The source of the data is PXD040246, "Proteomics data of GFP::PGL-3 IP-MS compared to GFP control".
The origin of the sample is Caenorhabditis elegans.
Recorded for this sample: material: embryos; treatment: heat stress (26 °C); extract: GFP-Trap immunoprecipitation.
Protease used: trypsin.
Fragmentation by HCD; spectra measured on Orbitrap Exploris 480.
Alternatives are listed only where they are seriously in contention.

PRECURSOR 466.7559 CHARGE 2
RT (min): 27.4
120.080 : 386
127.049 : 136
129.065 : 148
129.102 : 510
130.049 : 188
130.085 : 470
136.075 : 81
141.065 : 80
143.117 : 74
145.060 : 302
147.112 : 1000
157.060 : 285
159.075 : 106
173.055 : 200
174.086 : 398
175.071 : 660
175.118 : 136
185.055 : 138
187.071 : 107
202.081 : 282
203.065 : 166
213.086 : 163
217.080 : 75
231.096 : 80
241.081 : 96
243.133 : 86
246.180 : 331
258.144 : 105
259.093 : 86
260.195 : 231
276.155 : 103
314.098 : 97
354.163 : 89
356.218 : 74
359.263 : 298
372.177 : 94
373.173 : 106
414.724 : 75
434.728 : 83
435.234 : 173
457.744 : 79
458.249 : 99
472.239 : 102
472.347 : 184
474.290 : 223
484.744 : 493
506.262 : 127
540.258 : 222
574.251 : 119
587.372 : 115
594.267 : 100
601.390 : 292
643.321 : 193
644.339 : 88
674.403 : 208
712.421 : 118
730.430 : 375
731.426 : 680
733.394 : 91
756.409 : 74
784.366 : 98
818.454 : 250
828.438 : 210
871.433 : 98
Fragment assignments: 147.112 is y1 | 731.426 is y7 | 129.102 is y1-H2O | 130.085 is y1-NH3 | 174.086 is a2 | 359.263 is y3 | 202.081 is b2 | 818.454 is y8 | 260.195 is y2 | 474.290 is y4 | 674.403 is y6 | 185.055 is b2-NH3 | 587.372 is y5 | 258.144 is internal-GSL | 457.744 is prec-H2O 2+
Possible identities:
- NSGSLDVLK: 0.99
PTMs: none | Chemical formula: C39H69N11O15 | Calculated monoisotopic mass: 931.4975 Da | Mass error: -0.2 ppm | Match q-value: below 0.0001 | Protein's organism: Caenorhabditis elegans | Measured neutral mass: 931.497 Da | Order not shown by the fragments: none